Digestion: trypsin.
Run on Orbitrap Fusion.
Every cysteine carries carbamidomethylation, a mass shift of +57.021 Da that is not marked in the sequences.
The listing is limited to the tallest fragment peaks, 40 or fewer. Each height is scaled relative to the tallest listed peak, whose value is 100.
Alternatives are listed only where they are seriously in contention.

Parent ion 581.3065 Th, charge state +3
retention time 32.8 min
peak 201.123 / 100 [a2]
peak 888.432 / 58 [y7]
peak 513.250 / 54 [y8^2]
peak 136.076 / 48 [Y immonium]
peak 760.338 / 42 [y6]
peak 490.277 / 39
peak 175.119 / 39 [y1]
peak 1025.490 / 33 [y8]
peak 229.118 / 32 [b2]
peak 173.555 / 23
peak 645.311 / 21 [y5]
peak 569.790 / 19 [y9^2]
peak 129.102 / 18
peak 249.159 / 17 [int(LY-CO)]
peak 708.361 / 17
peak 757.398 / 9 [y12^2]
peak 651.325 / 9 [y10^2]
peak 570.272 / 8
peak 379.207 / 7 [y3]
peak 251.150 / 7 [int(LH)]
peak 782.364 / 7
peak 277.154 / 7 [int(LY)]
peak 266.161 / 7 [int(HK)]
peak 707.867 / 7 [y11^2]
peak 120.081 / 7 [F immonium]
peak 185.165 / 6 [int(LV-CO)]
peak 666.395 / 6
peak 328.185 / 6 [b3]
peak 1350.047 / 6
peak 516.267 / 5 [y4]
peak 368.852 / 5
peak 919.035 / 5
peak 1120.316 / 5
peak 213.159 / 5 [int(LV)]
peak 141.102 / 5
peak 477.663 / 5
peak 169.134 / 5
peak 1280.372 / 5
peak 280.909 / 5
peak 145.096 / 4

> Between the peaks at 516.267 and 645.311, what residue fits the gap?
Difference 129.044, in line with glutamate (E) (residue mass 129.043).

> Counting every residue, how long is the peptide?
14 residues.

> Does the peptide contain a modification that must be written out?
Nope.

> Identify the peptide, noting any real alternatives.
DLVLYLHKDEHGFR
Match probability: 99%

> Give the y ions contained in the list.
y1, y3, y4, y5, y6, y7, y8, y9, y10, y11 and y12.